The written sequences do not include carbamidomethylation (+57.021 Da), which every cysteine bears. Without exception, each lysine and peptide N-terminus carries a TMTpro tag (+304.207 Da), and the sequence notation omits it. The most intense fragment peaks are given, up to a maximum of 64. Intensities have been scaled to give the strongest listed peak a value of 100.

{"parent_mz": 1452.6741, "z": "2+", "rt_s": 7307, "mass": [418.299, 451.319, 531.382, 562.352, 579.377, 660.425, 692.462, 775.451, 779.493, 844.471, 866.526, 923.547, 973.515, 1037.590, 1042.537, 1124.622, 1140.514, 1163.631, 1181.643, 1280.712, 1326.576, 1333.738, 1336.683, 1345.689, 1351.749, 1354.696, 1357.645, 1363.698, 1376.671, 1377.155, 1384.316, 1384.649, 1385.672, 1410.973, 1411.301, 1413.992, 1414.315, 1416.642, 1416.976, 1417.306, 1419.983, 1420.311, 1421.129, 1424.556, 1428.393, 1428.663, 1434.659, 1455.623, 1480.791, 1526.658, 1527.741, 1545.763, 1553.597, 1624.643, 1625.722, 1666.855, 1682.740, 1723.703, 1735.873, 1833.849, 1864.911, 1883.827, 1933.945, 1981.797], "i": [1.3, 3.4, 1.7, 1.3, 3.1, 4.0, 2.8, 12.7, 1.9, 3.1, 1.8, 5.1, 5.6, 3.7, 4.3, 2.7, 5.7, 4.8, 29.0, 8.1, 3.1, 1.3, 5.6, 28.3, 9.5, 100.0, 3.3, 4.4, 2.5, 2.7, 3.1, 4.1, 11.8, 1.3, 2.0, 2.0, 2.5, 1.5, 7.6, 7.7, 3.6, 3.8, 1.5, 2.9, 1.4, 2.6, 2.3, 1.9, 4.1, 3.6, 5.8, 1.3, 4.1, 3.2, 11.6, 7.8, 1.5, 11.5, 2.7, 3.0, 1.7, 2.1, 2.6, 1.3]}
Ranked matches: {"LLEDS(+79.97)ES(+79.97)GEEAVGSNGSSLQK": 0.99}
PTMs: phosphorylation on S5 and phosphorylation on S7; Calculated mass: 2903.3336 Da; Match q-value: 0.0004; Order not shown by the fragments: S5-E6, G8-E9
Fragment assignments: 418.299 -> b1, 451.319 -> y1, 531.382 -> b2, 562.352 -> y2-NH3, 579.377 -> y2, 660.425 -> b3, 692.462 -> y3, 775.451 -> b4, 779.493 -> y4, 844.471 -> b5-H3PO4, 866.526 -> y5, 923.547 -> y6, 973.515 -> b6-H3PO4, 1037.590 -> y7, 1124.622 -> y8, 1140.514 -> b7-H3PO4, 1163.631 -> y9-H2O, 1181.643 -> y9, 1280.712 -> y10, 1326.576 -> b9-H3PO4, 1333.738 -> y11-H2O, 1351.749 -> y11, 1424.556 -> b9, 1455.623 -> b10-H3PO4, 1480.791 -> y12, 1526.658 -> b11-H3PO4, 1553.597 -> b10, 1624.643 -> b11, 1625.722 -> b12-H3PO4, 1666.855 -> y14, 1682.740 -> b13-H3PO4, 1723.703 -> b12, 1735.873 -> y15-H3PO4, 1833.849 -> y15, 1864.911 -> y16-H3PO4, 1883.827 -> b15-H3PO4, 1981.797 -> b15

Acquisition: Organism(s): Mus musculus. The study asks how the Parkinson's disease-linked LRRK2 G2019S variant, and a kinase-dead D1994A mutant, change LRRK2 substrate phosphorylation in mouse bone marrow-derived macrophages after lysosomal damage. Wild-type and mutant macrophages, untreated or treated with LLOMe, were compared by TMTpro 16-plex proteomics and phosphoproteomics with four replicates per condition. Sample details: material: bone marrow-derived macrophages. Enzymatic digestion was performed using trypsin. Recorded with CID fragmentation (instrument: Orbitrap Eclipse).